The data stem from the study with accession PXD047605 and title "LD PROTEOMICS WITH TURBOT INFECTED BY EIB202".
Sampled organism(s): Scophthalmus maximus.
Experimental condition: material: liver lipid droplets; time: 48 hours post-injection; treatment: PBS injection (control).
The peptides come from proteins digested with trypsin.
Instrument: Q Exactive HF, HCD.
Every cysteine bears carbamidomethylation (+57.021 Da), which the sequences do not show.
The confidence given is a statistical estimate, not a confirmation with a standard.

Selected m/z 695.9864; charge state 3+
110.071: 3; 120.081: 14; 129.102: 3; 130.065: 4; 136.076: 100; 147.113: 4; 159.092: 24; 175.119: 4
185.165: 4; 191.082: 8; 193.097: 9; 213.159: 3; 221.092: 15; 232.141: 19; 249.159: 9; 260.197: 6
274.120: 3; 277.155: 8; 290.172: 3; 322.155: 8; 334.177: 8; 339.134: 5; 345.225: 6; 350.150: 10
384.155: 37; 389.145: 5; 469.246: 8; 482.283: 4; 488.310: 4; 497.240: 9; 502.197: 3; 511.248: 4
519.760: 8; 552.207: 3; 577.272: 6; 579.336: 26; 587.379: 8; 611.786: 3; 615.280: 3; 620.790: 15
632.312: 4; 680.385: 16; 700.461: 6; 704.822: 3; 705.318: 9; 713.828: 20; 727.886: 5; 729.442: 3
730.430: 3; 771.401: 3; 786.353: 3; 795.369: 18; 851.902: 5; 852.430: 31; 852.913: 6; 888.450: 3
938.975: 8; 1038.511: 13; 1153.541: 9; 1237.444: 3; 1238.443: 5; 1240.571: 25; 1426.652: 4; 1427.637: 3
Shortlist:
1. YGYLYWSDWGDTPHIGR (almost certain)
PTMs: none; Molecular formula: C99H128N24O27; Monoisotopic mass: 2084.9381 Da; Mass error: -0.3 ppm; Bonds covered: 14 of 16; Observed mass: 2084.937 Da; Order not shown by the fragments: Y1-G2, G10-D11
Matched peaks: 175.119 is y1, 232.141 is y2, 345.225 is y3, 482.283 is y4, 579.336 is y5, 290.172 is y5^2+, 680.385 is y6, 852.430 is y8, 1038.511 is y9, 519.760 is y9^2+, 1153.541 is y10, 577.272 is y10^2+, 1240.571 is y11, 620.790 is y11^2+, 1426.652 is y12, 713.828 is y12^2+, 851.902 is y14^2+, 221.092 is b2, 384.155 is b3, 497.240 is b4, 511.248 is y9-NH3^2+, 611.786 is y11-H2O^2+, 704.822 is y12-H2O^2+, 705.318 is y12-NH3^2+, 786.353 is y13-H2O^2+, 193.097 is a2, 469.246 is a4, 249.159 is YL-CO internal, 274.120 is WS internal, 277.155 is YL internal, 322.155 is YW-CO internal, 334.177 is GYL internal, 350.150 is YW internal, 389.145 is WSD internal, 552.207 is YWSD internal, 110.071 is imm(H), 136.076 is imm(Y), 159.092 is imm(W)
Apparently also in the isolation window: GYDQHGYDGEDFLVLDLK, 3+, precursor 695.32. Ions: 147.113 is y1, 260.197 is y2, 488.310 is y4, 587.379 is y5, 700.461 is y6, 1237.444 is b11